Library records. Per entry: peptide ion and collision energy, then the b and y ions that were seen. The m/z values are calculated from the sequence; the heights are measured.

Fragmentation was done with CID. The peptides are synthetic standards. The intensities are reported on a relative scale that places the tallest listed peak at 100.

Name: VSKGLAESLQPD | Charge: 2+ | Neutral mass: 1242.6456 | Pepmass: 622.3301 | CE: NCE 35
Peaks
[231.098, 40][y2] [359.156, 3][y3] [472.240, 1][y4] [485.308, 7][b5] [507.285, 5][b10²⁺]
[529.280, 4][y10²⁺] [555.811, 13][b11²⁺] [556.345, 13][b6] [559.272, 8][y5] [572.796, 6][y11²⁺]
[685.388, 17][b7] [688.315, 4][y6] [759.352, 5][y7] [772.420, 3][b8] [885.504, 9][b9]
[929.457, 2][y9] [1013.563, 100][b10]
END

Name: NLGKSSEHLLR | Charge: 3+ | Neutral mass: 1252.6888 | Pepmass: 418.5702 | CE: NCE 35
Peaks
[175.119, 2][y1] [201.147, 3][y3²⁺] [228.134, 8][b2] [269.677, 11][y4²⁺] [285.156, 2][b3]
[288.203, 8][y2] [377.714, 5][y6²⁺] [401.287, 16][y3] [413.251, 37][b4] [421.230, 5][y7²⁺]
[427.212, 3][b8²⁺] [483.754, 4][b9²⁺] [485.277, 5][y8²⁺] [513.788, 100][y9²⁺] [538.346, 5][y4]
[570.330, 14][y10²⁺] [667.389, 1][y5] [716.357, 2][b7] [754.421, 1][y6] [841.453, 3][y7]
END

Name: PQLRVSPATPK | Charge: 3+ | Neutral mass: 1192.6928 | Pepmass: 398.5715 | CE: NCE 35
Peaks
[147.113, 8][y1] [173.110, 2][y3²⁺] [226.119, 27][b2] [244.166, 24][y2] [248.156, 11][b4²⁺]
[257.155, 7][y5²⁺] [297.690, 7][b5²⁺] [300.671, 4][y6²⁺] [339.203, 4][b3] [341.206, 26][b6²⁺]
[345.213, 4][y3] [350.205, 2][y7²⁺] [389.732, 55][b7²⁺] [416.250, 5][y4] [425.251, 19][b8²⁺]
[428.256, 6][y8²⁺] [475.775, 44][b9²⁺] [484.798, 100][y9²⁺] [495.304, 8][b4] [513.303, 16][y5]
[524.301, 19][b10²⁺] [548.827, 56][y10²⁺] [594.372, 4][b5] [600.335, 4][y6] [681.404, 9][b6]
[699.404, 2][y7] [849.494, 5][b8] [950.542, 2][b9]
END